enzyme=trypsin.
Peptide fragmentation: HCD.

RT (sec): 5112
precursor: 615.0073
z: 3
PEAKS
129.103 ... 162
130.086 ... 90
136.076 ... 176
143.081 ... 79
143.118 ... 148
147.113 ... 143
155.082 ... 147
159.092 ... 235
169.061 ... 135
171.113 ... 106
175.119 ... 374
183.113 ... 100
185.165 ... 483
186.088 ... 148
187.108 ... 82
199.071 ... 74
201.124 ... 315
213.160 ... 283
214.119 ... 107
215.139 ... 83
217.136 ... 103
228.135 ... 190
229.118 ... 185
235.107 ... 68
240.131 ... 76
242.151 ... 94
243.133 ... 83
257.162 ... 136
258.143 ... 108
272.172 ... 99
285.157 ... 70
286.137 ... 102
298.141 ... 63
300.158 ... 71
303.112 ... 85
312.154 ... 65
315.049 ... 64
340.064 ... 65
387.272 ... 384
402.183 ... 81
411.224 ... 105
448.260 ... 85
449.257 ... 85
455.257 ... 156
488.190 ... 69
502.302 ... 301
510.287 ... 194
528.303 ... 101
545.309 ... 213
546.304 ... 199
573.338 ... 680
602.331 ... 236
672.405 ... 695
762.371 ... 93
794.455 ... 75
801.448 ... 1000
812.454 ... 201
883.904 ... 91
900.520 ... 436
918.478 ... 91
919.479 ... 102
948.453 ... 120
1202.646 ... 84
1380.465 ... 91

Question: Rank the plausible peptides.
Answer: VLESVLNGMVEVADIVR
ID confidence: 0.99

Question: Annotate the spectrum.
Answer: int VA-CO 143.118 | int VA 171.113 | y1 175.119 | a2 185.165 | int SV 187.108 | int VE-CO 201.124 | b2 213.160 | int LE-CO 215.139 | int LN 228.135 | int VE 229.118 | int LE 243.133 | y2-NH3 257.162 | int LNG 285.157 | int EVA 300.158 | int NGM 303.112 | y3 387.272 | int NGMV 402.183 | b4-H2O 411.224 | y4 502.302 | b5 528.303 | y5 573.338 | y6 672.405 | y7 801.448 | b8 812.454 | y8 900.520

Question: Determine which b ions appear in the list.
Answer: b2, b5 and b8.